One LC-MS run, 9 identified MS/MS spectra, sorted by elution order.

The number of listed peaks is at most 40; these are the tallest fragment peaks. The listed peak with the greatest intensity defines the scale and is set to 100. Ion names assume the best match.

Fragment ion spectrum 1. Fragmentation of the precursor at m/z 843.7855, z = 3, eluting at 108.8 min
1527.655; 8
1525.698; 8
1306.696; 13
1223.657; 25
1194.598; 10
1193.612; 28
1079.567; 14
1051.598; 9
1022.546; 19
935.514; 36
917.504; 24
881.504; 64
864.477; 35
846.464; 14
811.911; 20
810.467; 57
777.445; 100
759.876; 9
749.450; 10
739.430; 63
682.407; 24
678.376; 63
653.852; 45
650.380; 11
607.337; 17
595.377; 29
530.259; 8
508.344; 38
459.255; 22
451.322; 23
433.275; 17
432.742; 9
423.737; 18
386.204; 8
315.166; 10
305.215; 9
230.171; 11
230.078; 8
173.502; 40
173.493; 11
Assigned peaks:
451.322	y1 +K(+304.21)
508.344	y2 +G
595.377	y3 +S
682.407	y4 +S
739.430	y5 +G
810.467	y6 +A
881.504	y7 +A
1223.657	y11
433.275	b1 +(+304.21)-Q
607.337	b3 +SS
678.376	b4 +A
777.445	b5 +V
864.477	b6 +S
935.514	b7 +A
1022.546	b8 +S
1079.567	b9 +G
1193.612	b10 +N
1306.696	b11 +L
432.742	y7-NH3(2+)
846.464	b6-H2O
917.504	b7-H2O
650.380	a4
749.450	a5
230.078	int(N(+0.98)GG)
305.215	whole tag
Possible identities: {"(+304.21)-QSSAVSASGNLN(+0.98)GGIAAGSSGK(+304.21)": "highly likely, 90%"}
Mods: a TMTpro tag on the N-terminus, deamidation on N12 and a TMTpro tag on K22
Theoretical neutral mass: 2528.3328 Da
Measured neutral mass: 2528.335 Da
Residues whose order the peaks leave open: N12-I15

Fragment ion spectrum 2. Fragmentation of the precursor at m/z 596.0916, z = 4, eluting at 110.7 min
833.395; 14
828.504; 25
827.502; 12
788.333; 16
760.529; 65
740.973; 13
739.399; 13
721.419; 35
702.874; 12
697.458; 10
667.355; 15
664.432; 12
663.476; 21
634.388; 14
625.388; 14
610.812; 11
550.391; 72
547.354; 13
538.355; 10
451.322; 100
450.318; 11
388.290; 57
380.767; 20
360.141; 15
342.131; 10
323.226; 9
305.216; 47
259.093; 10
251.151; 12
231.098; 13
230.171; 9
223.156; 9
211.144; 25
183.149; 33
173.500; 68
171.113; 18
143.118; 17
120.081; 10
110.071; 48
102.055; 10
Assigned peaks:
451.322	y1 +K(+304.21)
550.391	y2 +V
663.476	y3 +L
760.529	y4 +P
380.767	y4(2+)
697.458	y7(2+) +SNK(+304.21)
740.973	y8(2+) +S
171.113	b2 +VA
788.333	b7
143.118	a2
342.131	int(EET-H2O)
360.141	int(EET)
634.388	int(SNK(+304.21))
721.419	int(SSNK(+304.21))
102.055	Imm-E
305.216	whole tag
Possible identities: {"VAEETEEISSNK(+304.21)PLVK(+304.21)": "almost certain, 99%"}
Mods: a TMTpro tag on K12 and a TMTpro tag on K16
Theoretical neutral mass: 2380.3347 Da
Measured neutral mass: 2380.337 Da
Residues whose order the peaks leave open: V1-A2, E3-E7, S10-K12

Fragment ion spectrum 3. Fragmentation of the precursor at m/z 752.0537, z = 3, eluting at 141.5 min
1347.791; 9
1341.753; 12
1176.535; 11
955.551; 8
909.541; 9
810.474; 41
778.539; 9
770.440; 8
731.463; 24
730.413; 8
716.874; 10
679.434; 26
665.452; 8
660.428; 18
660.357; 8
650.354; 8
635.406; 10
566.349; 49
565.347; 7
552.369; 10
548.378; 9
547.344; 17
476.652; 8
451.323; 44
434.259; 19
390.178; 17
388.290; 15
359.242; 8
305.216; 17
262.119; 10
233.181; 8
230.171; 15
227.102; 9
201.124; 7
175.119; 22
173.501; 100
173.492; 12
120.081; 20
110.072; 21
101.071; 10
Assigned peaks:
451.323	y1 +K(+304.21)
566.349	y2 +D
679.434	y3 +L
810.474	y4 +M
909.541	y5 +V
262.119	b2 +FN
390.178	b3 +Q
101.071	Imm-Q
120.081	Imm-F
305.216	whole tag
Possible identities: {"FNQAQEGNIQNTVMLDK(+304.21)": "highly likely, 90%"}
Mods: a TMTpro tag on K17
Theoretical neutral mass: 2253.1384 Da
Measured neutral mass: 2253.139 Da
Residues whose order the peaks leave open: F1-N2, A4-T12

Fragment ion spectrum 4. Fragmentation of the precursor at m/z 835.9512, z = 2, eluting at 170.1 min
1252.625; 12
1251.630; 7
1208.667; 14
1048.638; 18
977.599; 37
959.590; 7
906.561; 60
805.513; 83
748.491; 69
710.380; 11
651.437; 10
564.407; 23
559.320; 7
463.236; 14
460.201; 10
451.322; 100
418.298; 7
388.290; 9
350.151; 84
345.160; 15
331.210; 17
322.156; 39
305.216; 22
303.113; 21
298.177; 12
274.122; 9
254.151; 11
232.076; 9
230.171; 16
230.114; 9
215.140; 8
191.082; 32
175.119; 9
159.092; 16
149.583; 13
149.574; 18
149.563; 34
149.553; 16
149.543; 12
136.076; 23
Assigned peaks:
451.322	y1 +K(+304.21)
564.407	y2 +I
651.437	y3 +S
748.491	y4 +P
805.513	y5 +G
906.561	y6 +T
977.599	y7 +A
1048.638	y8 +A
1208.667	y9 +C(+57.02)
350.151	b2 +YW
463.236	b3 +L
959.590	y7-H2O
322.156	a2
230.114	int(ATG)
232.076	int(C(+57.02)A)
274.122	int(LC(+57.02))
298.177	int(PSI)
303.113	int(C(+57.02)AA)
345.160	int(LC(+57.02)A)
460.201	int(WLC(+57.02))
136.076	Imm-Y
159.092	Imm-W
305.216	whole tag
Possible identities: {"YWLC(+57.02)AATGPSIK(+304.21)": "almost certain, 99%"}
Mods: carbamidomethylation on C4 and a TMTpro tag on K12
Theoretical neutral mass: 1669.8823 Da
Measured neutral mass: 1669.888 Da
Residues whose order the peaks leave open: Y1-W2

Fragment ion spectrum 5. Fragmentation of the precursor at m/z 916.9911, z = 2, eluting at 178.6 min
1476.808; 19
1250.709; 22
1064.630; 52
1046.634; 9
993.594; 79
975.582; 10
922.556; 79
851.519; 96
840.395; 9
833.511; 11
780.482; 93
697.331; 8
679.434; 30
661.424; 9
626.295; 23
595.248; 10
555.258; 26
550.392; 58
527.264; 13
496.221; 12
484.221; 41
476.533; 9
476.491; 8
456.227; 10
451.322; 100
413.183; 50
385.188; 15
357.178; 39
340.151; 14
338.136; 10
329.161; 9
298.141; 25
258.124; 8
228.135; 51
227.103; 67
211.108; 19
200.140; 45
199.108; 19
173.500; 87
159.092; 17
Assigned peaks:
451.322	y1 +K(+304.21)
550.392	y2 +V
679.434	y3 +E
780.482	y4 +T
851.519	y5 +A
922.556	y6 +A
993.594	y7 +A
1064.630	y8 +A
1250.709	y9 +W
1476.808	y11 +PE
228.135	b2 +NL
357.178	b3 +E
840.395	b7
661.424	y3-H2O
833.511	y5-H2O
975.582	y7-H2O
211.108	b2-NH3
340.151	b3-NH3
200.140	a2
199.108	int(EP-CO)
227.103	int(EP)
258.124	int(WA)
329.161	int(WAA)
413.183	int(PEW)
484.221	int(PEWA)
555.258	int(PEWAA)
626.295	int(PEWAAA)
159.092	Imm-W
Possible identities: {"NLEPEWAAAATEVK(+304.21)": "almost certain, 99%"}
Mods: a TMTpro tag on K14
Theoretical neutral mass: 1831.9641 Da
Measured neutral mass: 1831.968 Da
Residues whose order the peaks leave open: N1-L2, P4-E5

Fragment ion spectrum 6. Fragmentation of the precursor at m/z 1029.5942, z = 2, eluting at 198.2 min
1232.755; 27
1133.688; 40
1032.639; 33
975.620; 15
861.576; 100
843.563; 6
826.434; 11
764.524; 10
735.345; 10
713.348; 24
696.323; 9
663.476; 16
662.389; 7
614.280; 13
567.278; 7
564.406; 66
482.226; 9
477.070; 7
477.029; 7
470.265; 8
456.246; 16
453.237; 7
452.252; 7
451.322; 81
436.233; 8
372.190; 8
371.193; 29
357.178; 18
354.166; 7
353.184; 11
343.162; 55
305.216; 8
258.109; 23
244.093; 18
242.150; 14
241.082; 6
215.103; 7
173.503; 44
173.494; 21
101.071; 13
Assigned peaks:
451.322	y1 +K(+304.21)
564.406	y2 +I
663.476	y3 +V
764.524	y4 +T
861.576	y5 +P
975.620	y6 +N
1032.639	y7 +G
1133.688	y8 +T
1232.755	y9 +V
215.103	b2 +VD
343.162	b3 +Q
456.246	b4 +I
713.348	b6 +QE
826.434	b7 +I
843.563	y5-H2O
567.278	b5-NH3
696.323	b6-NH3
242.150	int(QI)
244.093	int(DQ)
258.109	int(QE)
353.184	int(IQE-H2O)
357.178	int(DQI)
371.193	int(IQE)
372.190	int(VTGN)
470.265	int(QEIV)
101.071	Imm-Q
305.216	whole tag
Possible identities: {"VDQIQEIVTGNPTVIK(+304.21)": "almost certain, 99%"}
Mods: a TMTpro tag on K16
Theoretical neutral mass: 2057.1693 Da
Measured neutral mass: 2057.174 Da
Residues whose order the peaks leave open: V1-D2, Q5-E6

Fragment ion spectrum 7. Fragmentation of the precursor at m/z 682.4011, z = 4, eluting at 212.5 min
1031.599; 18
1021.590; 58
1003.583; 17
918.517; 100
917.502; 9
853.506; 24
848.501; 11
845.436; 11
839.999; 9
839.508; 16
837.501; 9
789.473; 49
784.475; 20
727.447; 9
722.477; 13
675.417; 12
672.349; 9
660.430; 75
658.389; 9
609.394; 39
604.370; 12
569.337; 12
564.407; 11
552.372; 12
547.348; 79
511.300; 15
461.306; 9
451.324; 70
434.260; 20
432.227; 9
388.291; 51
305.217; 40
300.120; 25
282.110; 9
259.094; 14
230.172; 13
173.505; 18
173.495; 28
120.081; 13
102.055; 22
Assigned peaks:
451.324	y1 +K(+304.21)
552.372	y2 +T
609.394	y3 +G
722.477	y4 +L
837.501	y5 +D
1021.590	y7 +PS
511.300	y7(2+)
727.447	y8(2+) +K(+304.21)
784.475	y9(2+) +N
848.501	y10(2+) +Q
434.260	b1 +(+304.21)-E
547.348	b2 +L
660.430	b3 +I
789.473	b4 +E
918.517	b5 +Q(+0.98)
1031.599	b6 +L
853.506	b9(2+) +QNK(+304.21)
1003.583	y7-H2O
839.508	y10-H2O(2+)
839.999	y10-NH3(2+)
259.094	int(EQ(+0.98))
282.110	int(PSD-H2O)
300.120	int(PSD)
675.417	int(QNK(+304.21))
102.055	Imm-E
305.217	whole tag
Possible identities: {"(+304.21)-ELIEQ(+0.98)LQNK(+304.21)PSDLGTK(+304.21)": "almost certain, 99%"}
Mods: a TMTpro tag on the N-terminus, deamidation on Q5, a TMTpro tag on K9 and a TMTpro tag on K16
Theoretical neutral mass: 2725.5683 Da
Measured neutral mass: 2725.575 Da
Residues whose order the peaks leave open: P10-S11

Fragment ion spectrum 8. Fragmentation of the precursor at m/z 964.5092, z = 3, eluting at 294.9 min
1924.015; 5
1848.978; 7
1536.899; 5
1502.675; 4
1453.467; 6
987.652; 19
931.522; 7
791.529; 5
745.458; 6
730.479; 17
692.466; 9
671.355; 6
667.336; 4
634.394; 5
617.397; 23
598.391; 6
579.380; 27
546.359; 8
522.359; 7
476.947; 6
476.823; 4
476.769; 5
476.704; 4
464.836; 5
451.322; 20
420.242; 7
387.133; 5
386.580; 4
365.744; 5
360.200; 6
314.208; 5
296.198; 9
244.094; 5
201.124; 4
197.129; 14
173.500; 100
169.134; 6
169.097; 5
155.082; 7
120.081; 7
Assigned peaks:
451.322	y1 +K(+304.21)
522.359	y2 +A
579.380	y3 +G
692.466	y4 +L
791.529	y5 +V
987.652	y7 +PV
201.124	b2 +SI
314.208	b3 +L
671.355	b6 +IDE
296.198	b3-H2O
387.133	int(PEC(+57.02))
Possible identities: {"SILIDESTQATEPEC(+57.02)MVPVVLGAK(+304.21)": "highly likely, 90%"}
Mods: carbamidomethylation on C15 and a TMTpro tag on K24
Theoretical neutral mass: 2890.4992 Da
Measured neutral mass: 2890.506 Da
Residues whose order the peaks leave open: S1-I2, I4-E6, S7-V17, P18-V19

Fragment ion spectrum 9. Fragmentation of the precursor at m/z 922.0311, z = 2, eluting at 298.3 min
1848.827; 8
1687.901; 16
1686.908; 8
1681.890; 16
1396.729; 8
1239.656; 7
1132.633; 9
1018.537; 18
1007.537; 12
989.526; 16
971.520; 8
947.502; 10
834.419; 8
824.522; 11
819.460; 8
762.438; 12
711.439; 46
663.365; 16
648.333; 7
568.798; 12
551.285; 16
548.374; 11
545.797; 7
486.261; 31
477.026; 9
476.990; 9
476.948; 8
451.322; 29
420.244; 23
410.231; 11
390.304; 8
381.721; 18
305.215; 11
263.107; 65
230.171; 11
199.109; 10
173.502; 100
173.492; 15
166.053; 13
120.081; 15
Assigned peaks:
451.322	y1 +K(+304.21)
711.439	y3 +PY
824.522	y4 +L
420.244	b1 +(+304.21)-D
551.285	b2 +M
648.333	b3 +P
834.419	b4 +W
947.502	b5 +L
1018.537	b6 +A
305.215	whole tag
Possible identities: {"(+304.21)-DMPWLALPYK(+304.21) picked at isotope +1": "almost certain, 99%"}
Mods: a TMTpro tag on the N-terminus and a TMTpro tag on K10
Theoretical neutral mass: 1841.0407 Da
Measured neutral mass: 1842.048 Da (M+1 peak)
Residues whose order the peaks leave open: P8-Y9

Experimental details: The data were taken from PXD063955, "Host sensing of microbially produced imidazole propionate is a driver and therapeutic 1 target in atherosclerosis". Sample from Mus musculus. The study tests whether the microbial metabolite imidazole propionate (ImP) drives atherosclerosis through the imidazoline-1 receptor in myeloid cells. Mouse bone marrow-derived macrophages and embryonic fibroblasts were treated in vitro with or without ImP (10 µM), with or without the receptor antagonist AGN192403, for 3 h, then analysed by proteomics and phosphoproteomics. Digestion of the proteins employed trypsin. Measured on Orbitrap Fusion (HCD).